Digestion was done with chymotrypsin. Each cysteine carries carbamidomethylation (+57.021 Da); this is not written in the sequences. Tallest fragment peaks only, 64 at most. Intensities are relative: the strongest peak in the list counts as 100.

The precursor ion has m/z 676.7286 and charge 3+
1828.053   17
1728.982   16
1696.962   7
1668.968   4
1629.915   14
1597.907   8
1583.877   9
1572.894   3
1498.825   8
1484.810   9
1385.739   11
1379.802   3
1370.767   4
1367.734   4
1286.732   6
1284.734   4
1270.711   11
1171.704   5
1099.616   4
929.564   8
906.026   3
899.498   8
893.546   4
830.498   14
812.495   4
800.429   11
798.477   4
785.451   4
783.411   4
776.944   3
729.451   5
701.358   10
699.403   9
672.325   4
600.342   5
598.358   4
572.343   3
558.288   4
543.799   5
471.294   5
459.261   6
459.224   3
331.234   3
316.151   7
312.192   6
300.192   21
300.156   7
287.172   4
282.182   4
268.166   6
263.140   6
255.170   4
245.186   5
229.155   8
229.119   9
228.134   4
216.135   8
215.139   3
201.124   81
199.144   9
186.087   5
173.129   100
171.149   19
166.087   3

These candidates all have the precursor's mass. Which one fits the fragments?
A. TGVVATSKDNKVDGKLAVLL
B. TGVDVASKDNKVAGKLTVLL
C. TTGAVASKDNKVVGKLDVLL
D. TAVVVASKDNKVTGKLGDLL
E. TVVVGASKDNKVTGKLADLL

E, peptide TVVVGASKDNKVTGKLADLL.

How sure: 99%
Ions assigned: 245.186 [y2], 729.451 [y7], 830.498 [y8], 929.564 [y9], 1171.704 [y11], 1286.732 [y12], 1572.894 [y15], 1629.915 [y16], 1728.982 [y17], 1828.053 [y18], 201.124 [b2], 300.192 [b3], 1099.616 [b11], 1668.968 [b17], 812.495 [y8-18], 699.403 [y13-17(2+)], 282.182 [b3-18], 173.129 [a2], 171.149 [internal-VV-28], 199.144 [internal-VV], 216.135 [internal-SK], 228.134 [internal-VGA], 229.119 [internal-DL], 287.172 [internal-ASK], 300.156 [internal-LAD]